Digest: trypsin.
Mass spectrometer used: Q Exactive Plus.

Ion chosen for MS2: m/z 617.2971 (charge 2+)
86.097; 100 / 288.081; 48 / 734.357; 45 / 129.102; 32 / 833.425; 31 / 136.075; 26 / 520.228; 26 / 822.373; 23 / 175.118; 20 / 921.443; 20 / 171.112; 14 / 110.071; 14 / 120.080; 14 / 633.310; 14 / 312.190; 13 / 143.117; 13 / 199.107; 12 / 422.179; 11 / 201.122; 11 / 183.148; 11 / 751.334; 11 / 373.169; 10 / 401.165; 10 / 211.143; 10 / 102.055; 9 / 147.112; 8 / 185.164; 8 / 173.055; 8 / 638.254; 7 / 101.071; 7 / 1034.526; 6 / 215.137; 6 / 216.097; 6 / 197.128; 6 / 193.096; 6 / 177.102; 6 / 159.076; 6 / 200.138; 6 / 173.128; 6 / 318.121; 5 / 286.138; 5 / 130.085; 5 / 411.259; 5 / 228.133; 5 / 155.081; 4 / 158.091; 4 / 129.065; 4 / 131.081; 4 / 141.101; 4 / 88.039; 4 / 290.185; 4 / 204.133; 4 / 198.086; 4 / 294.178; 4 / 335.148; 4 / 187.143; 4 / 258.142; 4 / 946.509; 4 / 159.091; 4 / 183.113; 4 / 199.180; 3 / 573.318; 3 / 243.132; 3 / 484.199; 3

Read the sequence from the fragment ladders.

In neutral form, the 2+ precursor at m/z 617.2971 has a mass of 1232.580 Da.

y ladder, starting at 19.018 for water plus a proton, read from the C-terminus:
y1 175.118: +156.100 = R
y2 335.148: +160.030 = C(+57.02)
y4 520.228: +185.080 = tentatively A + N, or G + Q, order unknown
y5 633.310: +113.082 = L/I
y6 734.357: +101.047 = T
y7 833.425: +99.068 = V
y8 946.509: +113.084 = L/I
From the last y ion to the intact peptide (MH+): 287.08 = a gap (residues unknown)

b series, N-terminal residue first, counted from a proton (1.007):
b2 173.055: +172.048 = tentatively D + G, order unknown
b3 288.081: +115.026 = D
b4 401.165: +113.084 = L/I

That gives [gap 172.048]DLVTL[gap 185.080]C[Carbamidomethyl]R; these steps do not settle the rest. I and L are not distinguished.

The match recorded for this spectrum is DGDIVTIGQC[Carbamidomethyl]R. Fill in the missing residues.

DG weighs 172.048, for the gap of 172.048.
GQ weighs 185.080, for the gap of 185.080.
Peptide mass: 1232.582 Da (calculated).

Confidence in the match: 0.99
Annotated peaks: 86.097 [immonium L/I], 88.039 [a1], 101.071 [immonium Q], 143.117 [int(IG-CO)], 158.091 [y1-NH3], 171.112 [int(IG)], 173.055 [b2], 173.128 [int(VT-CO)], 175.118 [y1], 183.113 [int(VT-H2O)], 187.143 [int(TI-CO)], 197.128 [int(TI-H2O)], 201.122 [int(VT)], 215.137 [int(TI)], 286.138 [int(GDI)], 288.081 [b3], 318.121 [y2-NH3], 335.148 [y2], 373.169 [a4], 401.165 [b4], 520.228 [y4], 633.310 [y5], 734.357 [y6], 833.425 [y7], 946.509 [y8]